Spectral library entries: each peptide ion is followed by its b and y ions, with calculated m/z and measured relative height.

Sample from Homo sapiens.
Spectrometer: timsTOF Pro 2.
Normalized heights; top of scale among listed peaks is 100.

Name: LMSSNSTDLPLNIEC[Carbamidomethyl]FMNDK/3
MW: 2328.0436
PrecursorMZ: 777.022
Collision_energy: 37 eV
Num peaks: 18
262.140 79 y2+
376.183 42 y3+
419.196 37 b4+
472.186 60 y7++
507.223 83 y4+
620.271 35 b6+
654.292 53 y5+
690.818 47 y11++
721.319 11 b7+
814.322 59 y6+
836.345 34 b8+
943.365 83 y7+
949.430 100 b9+
1056.449 30 y8+
1159.566 45 b11+
1170.492 29 y9+
1283.576 13 y10+
1380.629 22 y11+

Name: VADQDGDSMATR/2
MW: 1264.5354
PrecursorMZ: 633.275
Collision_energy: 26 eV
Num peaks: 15
286.140 93 b3+
347.204 62 y3+
414.198 85 b4+
478.244 72 y4+
529.225 76 b5+
565.276 58 y5+
586.247 49 b6+
680.303 26 y6+
701.274 94 b7+
737.325 52 y7+
788.306 56 b8+
852.352 100 y8+
980.410 52 y9+
1095.437 89 y10+
1166.474 35 y11+

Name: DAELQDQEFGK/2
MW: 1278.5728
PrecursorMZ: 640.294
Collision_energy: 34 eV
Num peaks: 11
204.134 50 y2+
316.114 32 b3+
351.203 34 y3+
429.198 54 b4+
480.245 78 y4+
608.304 44 y5+
672.284 26 b6+
723.331 52 y6+
851.389 100 y7+
964.473 52 y8+
1093.516 48 y9+

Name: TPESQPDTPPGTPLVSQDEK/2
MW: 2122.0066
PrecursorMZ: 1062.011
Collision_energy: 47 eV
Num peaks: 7
415.182 100 b4+
543.241 66 b5+
606.273 82 y5+
915.478 32 y8+
1050.474 29 b10+
1208.543 50 b12+
1368.701 37 y13+

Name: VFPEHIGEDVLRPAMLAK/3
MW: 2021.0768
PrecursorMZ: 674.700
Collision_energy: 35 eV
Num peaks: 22
331.234 19 y3+
455.227 66 b8++
499.813 64 y9++
557.326 58 y10++
562.275 97 b10++
610.298 49 b5+
621.847 82 y11++
630.364 99 y6+
650.358 85 y12++
706.900 67 y13++
723.382 32 b6+
775.430 72 y14++
780.404 52 b7+
780.912 100 b14++
839.951 75 y15++
846.432 64 b15++
888.477 81 y16++
899.549 74 y8+
902.974 100 b16++
1024.473 30 b9+
1123.542 32 b10+
1299.709 19 y12+

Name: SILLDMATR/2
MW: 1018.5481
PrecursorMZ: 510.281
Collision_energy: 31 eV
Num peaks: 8
276.167 37 y2+
347.204 38 y3+
478.244 55 y4+
542.318 46 b5+
593.271 100 y5+
706.355 72 y6+
744.396 52 b7+
819.439 96 y7+

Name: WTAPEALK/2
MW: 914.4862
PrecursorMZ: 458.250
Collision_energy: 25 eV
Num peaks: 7
260.197 38 y2+
331.234 40 y3+
456.224 52 b4+
460.277 100 y4+
585.267 32 b5+
656.304 33 b6+
769.388 24 b7+

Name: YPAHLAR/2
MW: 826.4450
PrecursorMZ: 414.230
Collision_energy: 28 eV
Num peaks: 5
359.240 31 y3+
496.299 100 y4+
567.336 79 y5+
653.341 33 b6+
664.389 82 y6+

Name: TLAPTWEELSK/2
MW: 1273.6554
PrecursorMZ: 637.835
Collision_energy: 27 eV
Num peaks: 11
215.139 89 b2+
286.176 100 b3+
347.229 71 y3+
605.314 36 y5+
791.393 46 y6+
799.398 35 b7+
892.441 39 y7+
928.441 59 b8+
989.494 96 y8+
1060.531 64 y9+
1173.615 67 y10+

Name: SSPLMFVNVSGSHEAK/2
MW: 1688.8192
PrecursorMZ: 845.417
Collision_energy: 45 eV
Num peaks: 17
272.124 36 b3+
347.193 48 y3+
484.251 100 y4+
516.249 50 b5+
628.305 34 y6+
663.317 15 b6+
715.337 42 y7+
762.385 19 b7+
814.405 31 y8+
876.428 9 b8+
928.448 91 y9+
975.497 32 b9+
1027.517 31 y10+
1174.585 42 y11+
1206.582 40 b12+
1305.626 15 y12+
1418.710 21 y13+

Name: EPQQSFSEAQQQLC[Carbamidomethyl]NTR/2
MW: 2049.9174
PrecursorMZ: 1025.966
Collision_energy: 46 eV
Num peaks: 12
390.210 57 y3+
550.240 100 y4+
570.252 64 b5+
663.324 30 y5+
791.383 27 y6+
804.352 19 b7+
919.441 72 y7+
933.395 5 b8+
1047.500 47 y8+
1118.537 49 y9+
1481.680 35 y12+
1501.692 22 b13+